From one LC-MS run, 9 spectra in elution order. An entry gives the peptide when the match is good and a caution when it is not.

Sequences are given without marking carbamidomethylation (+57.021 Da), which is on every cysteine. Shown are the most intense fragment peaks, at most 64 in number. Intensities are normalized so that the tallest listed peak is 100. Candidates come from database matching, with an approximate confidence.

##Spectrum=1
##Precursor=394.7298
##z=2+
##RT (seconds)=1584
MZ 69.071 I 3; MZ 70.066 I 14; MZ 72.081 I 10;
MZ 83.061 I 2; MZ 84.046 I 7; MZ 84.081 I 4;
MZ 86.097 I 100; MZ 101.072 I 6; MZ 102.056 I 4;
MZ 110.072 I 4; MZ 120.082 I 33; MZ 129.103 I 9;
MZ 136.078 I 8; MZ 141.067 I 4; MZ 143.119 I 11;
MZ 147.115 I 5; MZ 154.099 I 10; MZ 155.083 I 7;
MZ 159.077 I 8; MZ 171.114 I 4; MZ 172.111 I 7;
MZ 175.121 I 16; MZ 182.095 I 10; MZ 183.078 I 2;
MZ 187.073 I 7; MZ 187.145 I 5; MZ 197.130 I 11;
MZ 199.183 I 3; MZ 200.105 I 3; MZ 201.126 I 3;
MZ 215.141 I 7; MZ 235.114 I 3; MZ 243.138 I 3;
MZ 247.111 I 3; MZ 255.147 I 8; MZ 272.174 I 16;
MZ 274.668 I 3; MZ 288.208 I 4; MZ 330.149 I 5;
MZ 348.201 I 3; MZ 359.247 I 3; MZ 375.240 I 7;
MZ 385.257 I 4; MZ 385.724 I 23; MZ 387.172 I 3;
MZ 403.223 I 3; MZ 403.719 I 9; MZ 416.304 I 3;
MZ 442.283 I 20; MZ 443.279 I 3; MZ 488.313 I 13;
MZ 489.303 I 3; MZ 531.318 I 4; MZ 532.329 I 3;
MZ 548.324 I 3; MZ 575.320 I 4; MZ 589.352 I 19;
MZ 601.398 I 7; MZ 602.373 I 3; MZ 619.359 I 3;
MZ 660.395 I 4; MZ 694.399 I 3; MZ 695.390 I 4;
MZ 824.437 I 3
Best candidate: QAFGLPR, very strong
PTMs: none
Theoretical neutral mass: 787.4341 Da
Bond coverage: 6 of 6
Protein: Heat shock protein beta-1 (HSPB1, P04792)
Assignments:
70.066	imm. P
84.046	imm. Q-NH3
86.097	imm. L/I
101.072	a1
120.082	imm. F
143.119	internal-GL-CO
171.114	internal-GL
172.111	a2
175.121	y1
182.095	b2-H2O
183.078	b2-NH3
200.105	b2
255.147	y2-NH3
272.174	y2
330.149	b3-NH3
385.257	y3
385.724	p-H2O^2
387.172	b4-NH3
442.283	y4
589.352	y5
660.395	y6

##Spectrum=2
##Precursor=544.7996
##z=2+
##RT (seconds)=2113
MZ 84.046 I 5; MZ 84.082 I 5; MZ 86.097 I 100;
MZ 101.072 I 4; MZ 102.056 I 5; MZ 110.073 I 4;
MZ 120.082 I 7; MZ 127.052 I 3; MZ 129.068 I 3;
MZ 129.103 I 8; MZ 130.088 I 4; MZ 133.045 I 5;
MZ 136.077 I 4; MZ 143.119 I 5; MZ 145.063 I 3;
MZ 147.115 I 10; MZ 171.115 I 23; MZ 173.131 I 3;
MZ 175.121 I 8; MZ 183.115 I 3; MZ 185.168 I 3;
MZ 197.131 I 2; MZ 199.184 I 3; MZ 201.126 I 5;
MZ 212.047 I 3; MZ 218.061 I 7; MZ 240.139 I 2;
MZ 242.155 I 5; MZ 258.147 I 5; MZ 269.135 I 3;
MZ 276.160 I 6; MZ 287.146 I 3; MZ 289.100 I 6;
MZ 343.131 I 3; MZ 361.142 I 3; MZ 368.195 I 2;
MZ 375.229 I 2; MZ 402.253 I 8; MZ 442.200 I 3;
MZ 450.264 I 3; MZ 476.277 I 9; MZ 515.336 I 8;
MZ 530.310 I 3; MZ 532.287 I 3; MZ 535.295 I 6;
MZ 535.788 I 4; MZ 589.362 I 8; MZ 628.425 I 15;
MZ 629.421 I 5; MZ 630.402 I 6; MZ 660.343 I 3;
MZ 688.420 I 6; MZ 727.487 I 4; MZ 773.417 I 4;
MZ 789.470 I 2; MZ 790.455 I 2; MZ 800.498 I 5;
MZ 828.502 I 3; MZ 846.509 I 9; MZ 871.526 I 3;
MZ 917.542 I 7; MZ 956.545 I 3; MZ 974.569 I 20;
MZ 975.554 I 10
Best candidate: CGAGLAAIVEK, moderate
Assignments:
84.046	imm. E-H2O
84.082	imm. K-NH3
86.097	imm. L/I
102.056	imm. E
129.103	y1-H2O
130.088	y1-NH3
133.045	a1
147.115	y1
218.061	b2
242.155	internal-AGL
258.147	y2-H2O
276.160	y2
289.100	b3
375.229	y3
535.788	p-H2O^2
800.498	y8
871.526	y9

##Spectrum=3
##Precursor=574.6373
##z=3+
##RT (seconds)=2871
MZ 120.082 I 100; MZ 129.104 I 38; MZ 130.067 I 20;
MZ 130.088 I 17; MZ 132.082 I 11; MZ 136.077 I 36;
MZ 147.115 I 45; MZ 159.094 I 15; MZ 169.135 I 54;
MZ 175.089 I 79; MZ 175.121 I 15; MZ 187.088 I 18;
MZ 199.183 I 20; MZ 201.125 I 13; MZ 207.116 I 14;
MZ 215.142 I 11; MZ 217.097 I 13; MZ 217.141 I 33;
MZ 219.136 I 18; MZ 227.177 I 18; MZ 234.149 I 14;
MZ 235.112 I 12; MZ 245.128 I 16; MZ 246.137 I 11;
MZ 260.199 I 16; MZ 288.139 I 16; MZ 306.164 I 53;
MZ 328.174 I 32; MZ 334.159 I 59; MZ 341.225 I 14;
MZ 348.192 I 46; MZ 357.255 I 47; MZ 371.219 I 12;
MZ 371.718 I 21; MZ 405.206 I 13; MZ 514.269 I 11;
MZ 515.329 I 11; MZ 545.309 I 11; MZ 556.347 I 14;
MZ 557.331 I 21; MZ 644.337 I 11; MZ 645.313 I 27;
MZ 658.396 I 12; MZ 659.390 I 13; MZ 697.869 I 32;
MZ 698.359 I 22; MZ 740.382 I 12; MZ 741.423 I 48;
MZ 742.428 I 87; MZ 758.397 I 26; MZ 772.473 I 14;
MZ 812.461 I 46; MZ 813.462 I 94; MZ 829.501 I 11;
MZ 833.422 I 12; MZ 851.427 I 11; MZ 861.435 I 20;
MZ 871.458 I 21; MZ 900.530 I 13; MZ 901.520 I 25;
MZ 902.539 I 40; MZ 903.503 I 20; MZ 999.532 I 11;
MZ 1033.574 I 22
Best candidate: MPVPGPNGTILMETHK, strong
PTMs: none
Theoretical neutral mass: 1720.8640 Da
Bond coverage: 6 of 15
Protein: High affinity copper uptake protein 1 (SLC31A1, O15431)
Assignments:
129.104	y1-H2O
130.088	y1-NH3
147.115	y1
328.174	b3
514.269	y4
645.313	y5
697.869	y13^2
740.382	y6-H2O
758.397	y6
851.427	b9

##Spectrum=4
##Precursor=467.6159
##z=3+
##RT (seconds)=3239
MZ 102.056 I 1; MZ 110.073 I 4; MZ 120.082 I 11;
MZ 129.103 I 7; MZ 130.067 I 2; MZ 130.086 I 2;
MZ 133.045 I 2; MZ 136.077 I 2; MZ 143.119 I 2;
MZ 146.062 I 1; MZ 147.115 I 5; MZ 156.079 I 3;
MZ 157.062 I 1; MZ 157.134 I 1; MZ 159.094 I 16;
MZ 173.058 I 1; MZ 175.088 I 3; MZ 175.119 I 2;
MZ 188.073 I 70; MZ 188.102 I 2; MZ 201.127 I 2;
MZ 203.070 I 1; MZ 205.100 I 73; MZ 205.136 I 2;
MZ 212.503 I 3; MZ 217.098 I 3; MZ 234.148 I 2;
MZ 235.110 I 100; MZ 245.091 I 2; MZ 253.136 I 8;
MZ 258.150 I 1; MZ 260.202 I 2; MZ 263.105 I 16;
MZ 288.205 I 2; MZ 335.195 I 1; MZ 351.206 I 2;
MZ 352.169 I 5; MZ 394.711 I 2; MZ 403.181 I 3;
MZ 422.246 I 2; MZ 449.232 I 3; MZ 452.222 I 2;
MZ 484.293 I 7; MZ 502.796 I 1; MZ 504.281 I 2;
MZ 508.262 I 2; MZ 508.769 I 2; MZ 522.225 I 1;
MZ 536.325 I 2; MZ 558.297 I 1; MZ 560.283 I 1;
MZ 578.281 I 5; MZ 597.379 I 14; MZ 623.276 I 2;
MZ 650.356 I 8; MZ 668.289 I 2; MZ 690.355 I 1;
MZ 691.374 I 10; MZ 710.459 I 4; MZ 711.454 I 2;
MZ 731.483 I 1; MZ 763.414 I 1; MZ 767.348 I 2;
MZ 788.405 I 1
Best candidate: LRVDLILENTSK, very strong
PTMs: none
Theoretical neutral mass: 1399.8035 Da
Bond coverage: 8 of 11
Protein: Ribosome biogenesis protein NOP53 (NOP53, Q9NZM5)
Assignments:
102.056	imm. E
129.103	y1-H2O
130.086	y1-NH3
147.115	y1
159.094	y3-H2O^2
234.148	y2
335.195	y3
449.232	y4
484.293	b4
508.262	y9-NH3^2
560.283	y5-H2O
578.281	y5
597.379	b5
691.374	y6
710.459	b6

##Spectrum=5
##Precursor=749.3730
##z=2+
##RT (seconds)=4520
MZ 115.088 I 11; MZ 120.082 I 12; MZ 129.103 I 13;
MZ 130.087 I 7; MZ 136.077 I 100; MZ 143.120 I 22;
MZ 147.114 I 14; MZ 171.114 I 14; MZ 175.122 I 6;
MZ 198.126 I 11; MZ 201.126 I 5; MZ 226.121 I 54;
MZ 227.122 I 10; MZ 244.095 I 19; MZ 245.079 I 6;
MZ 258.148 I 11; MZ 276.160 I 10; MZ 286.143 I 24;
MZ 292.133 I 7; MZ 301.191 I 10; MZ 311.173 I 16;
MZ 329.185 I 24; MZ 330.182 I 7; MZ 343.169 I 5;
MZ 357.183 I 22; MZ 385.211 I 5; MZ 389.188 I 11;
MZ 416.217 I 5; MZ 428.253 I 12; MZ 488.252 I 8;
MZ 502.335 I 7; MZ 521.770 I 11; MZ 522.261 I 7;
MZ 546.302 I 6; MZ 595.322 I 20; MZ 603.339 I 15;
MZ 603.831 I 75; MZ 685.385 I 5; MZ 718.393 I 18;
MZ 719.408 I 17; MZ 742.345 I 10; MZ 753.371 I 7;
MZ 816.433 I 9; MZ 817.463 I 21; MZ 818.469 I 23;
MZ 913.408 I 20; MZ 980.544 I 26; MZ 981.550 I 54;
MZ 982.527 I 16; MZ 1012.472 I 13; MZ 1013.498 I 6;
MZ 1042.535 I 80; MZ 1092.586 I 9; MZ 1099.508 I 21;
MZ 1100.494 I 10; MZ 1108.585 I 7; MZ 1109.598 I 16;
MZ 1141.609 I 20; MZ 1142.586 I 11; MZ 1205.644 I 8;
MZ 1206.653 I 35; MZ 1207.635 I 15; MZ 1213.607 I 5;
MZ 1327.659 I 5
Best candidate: GIDLSVCTQWYR, strong
PTMs: only the fixed ones
Theoretical neutral mass: 1496.7082 Da
Bond coverage: 7 of 11
Protein: Cell division cycle and apoptosis regulator protein 1 (CCAR1, Q8IX12)
Assignments:
136.077	imm. Y
143.120	a2
171.114	b2
175.122	y1
258.148	a3
286.143	b3
753.371	y5
913.408	y6
1012.472	y7
1099.508	y8

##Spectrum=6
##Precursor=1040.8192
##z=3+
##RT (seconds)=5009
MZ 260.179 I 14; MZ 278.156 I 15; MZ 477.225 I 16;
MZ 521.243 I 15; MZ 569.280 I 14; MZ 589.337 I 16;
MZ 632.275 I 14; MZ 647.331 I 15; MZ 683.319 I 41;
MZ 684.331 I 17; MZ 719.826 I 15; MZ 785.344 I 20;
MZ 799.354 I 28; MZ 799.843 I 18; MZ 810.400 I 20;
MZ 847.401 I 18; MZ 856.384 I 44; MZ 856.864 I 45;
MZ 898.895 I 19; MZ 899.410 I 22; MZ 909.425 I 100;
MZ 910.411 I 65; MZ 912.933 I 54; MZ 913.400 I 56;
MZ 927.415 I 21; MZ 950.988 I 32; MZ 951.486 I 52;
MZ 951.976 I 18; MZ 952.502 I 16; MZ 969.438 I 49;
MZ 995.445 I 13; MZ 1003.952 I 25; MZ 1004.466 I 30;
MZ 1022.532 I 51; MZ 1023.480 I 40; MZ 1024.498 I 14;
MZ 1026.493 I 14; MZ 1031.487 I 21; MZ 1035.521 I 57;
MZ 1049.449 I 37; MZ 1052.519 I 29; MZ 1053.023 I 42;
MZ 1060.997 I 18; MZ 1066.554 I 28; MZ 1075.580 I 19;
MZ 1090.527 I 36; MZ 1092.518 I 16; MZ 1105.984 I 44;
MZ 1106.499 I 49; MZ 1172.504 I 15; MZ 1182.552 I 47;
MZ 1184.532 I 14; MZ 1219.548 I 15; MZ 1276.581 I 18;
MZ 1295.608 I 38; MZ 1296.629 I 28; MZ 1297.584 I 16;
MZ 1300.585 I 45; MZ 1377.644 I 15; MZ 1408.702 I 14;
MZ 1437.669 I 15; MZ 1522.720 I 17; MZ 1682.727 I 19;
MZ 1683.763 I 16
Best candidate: NARPEDLMNMQHCN(+0.98)LLCLPENYQMK, strong
PTMs: deamidation on N14
Theoretical neutral mass: 3119.3755 Da
Bond coverage: 12 of 24
Protein: N-alpha-acetyltransferase 10 (NAA10, P41227)
Assignments:
278.156	y2
521.243	b9^2
569.280	y4
632.275	internal-PENYQ
683.319	b6
799.354	b13^2
856.864	b14^2
909.425	y7
910.411	b8-NH3
913.400	b15^2
1023.480	b9-H2O
1106.499	b18^2
1182.552	y9
1219.548	b20^2
1276.581	b21^2
1295.608	y10
1300.585	b11
1408.702	y11
1437.669	b12
1683.763	y13

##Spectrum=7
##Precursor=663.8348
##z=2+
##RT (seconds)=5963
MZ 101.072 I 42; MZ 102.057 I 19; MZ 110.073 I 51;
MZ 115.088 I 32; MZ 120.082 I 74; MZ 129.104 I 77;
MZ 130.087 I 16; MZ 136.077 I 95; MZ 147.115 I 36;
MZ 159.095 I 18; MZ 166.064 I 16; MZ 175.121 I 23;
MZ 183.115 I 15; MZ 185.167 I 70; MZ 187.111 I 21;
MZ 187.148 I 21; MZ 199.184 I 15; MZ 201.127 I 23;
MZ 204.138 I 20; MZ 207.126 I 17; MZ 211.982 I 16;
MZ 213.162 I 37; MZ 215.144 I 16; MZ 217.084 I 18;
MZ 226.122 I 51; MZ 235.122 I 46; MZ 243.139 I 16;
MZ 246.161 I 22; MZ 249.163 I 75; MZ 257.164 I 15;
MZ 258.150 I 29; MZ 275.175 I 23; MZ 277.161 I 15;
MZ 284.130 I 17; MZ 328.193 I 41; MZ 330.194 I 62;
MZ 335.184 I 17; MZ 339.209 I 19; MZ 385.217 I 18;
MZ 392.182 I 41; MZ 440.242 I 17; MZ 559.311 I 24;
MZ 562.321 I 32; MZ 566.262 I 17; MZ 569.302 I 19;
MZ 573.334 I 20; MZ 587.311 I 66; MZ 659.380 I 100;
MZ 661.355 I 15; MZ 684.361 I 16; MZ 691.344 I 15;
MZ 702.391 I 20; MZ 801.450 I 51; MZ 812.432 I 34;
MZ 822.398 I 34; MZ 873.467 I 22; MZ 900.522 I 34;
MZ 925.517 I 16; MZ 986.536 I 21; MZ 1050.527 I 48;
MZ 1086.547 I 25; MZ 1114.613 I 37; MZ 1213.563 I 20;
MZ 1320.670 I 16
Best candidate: IYDIMNELMGK, strong
PTMs: none
Theoretical neutral mass: 1325.6359 Da
Bond coverage: 8 of 10
Protein: Small ribosomal subunit protein mS39 (PTCD3, Q96EY7)
Assignments:
102.057	imm. E
129.104	y1-H2O
130.087	y1-NH3
136.077	imm. Y
147.115	y1
187.111	y2-NH3
204.138	y2
249.163	a2
277.161	b2
335.184	y3
392.182	b3
691.344	y6
822.398	y7
1050.527	y9
1213.563	y10

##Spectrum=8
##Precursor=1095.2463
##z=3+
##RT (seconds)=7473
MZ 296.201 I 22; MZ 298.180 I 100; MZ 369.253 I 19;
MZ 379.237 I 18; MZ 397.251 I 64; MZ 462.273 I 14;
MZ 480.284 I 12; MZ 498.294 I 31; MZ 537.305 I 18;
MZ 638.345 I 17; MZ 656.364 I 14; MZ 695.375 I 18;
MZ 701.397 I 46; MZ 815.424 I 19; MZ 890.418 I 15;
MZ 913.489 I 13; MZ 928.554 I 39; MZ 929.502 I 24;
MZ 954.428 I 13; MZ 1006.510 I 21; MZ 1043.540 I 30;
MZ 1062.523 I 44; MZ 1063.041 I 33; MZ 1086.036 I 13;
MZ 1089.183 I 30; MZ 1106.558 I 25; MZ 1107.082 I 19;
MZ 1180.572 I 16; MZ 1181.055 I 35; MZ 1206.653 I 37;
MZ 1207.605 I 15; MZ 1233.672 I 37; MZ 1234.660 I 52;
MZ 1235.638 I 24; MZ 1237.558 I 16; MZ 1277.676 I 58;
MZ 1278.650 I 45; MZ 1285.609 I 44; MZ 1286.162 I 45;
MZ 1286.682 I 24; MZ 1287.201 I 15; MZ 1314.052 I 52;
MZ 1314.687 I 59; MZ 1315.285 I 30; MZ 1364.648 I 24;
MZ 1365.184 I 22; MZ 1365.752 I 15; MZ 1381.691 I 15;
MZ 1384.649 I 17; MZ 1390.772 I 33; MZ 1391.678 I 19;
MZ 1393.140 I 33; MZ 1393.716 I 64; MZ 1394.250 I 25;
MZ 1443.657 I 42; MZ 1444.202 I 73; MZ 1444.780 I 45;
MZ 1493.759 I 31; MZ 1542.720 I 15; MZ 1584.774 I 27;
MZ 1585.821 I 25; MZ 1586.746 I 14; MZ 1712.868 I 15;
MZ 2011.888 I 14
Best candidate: TPVVTGTGPNFSLGELQGHLAYDLN(+0.98)PASTGLR, strong
PTMs: deamidation on N25
Theoretical neutral mass: 3282.6521 Da
Bond coverage: 13 of 31
Protein: Nuclear factor 1 C-type (NFIC, P08651)
Assignments:
296.201	internal-PVV
298.180	b3
369.253	a4
379.237	b4-H2O
397.251	b4
480.284	b5-H2O
498.294	b5
537.305	b6-H2O
638.345	b7-H2O
656.364	b7
695.375	b8-H2O
701.397	y7
929.502	y9
1107.082	y21^2
1207.605	y11
1234.660	b24^2
1278.650	y12
1286.162	y24^2
1314.687	y25^2
1365.184	y26^2
1393.716	y27^2
1444.202	y28^2
1493.759	y29^2
1585.821	y15

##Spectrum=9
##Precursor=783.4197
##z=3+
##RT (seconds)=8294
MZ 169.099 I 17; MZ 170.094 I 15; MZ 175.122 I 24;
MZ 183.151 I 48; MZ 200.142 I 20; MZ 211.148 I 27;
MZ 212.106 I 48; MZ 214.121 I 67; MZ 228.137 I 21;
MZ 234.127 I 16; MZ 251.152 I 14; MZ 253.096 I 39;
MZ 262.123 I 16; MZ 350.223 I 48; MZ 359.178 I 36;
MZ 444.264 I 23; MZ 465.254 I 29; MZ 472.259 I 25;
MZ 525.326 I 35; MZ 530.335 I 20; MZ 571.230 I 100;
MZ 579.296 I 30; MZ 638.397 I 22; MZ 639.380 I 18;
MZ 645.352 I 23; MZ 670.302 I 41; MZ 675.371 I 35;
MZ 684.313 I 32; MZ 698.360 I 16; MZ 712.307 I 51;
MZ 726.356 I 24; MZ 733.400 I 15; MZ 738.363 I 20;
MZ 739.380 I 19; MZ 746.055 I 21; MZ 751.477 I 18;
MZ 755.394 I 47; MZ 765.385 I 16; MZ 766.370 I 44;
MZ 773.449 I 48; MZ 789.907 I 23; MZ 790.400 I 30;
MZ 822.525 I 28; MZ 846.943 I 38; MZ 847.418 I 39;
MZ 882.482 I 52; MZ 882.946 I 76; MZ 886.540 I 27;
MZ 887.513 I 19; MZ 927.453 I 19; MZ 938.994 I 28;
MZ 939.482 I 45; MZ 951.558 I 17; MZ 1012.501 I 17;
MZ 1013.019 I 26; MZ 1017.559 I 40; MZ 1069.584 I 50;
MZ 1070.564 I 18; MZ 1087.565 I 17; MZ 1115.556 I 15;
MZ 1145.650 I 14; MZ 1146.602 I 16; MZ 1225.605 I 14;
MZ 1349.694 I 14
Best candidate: LPNFLANGGDGFQMIKDELLR, very strong
PTMs: none
Theoretical neutral mass: 2347.1995 Da
Bond coverage: 13 of 20
Protein: 5'-nucleotidase (NT5E, P21589)
Assignments:
175.122	y1
183.151	a2
211.148	b2
444.264	a4
472.259	b4
530.335	y4
645.352	y5
675.371	y11^2
773.449	y6
789.907	y14^2
846.943	y15^2
886.540	y7
938.994	y17^2
1012.501	y18^2
1017.559	y8
1087.565	b20^2
1145.650	y9

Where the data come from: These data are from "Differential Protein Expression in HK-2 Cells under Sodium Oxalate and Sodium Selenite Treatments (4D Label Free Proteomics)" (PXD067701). Source organism: Homo sapiens. The sample: strain: HK-2; material: cells. The digest was prepared with trypsin. Recorded with HCD fragmentation (instrument: Q Exactive).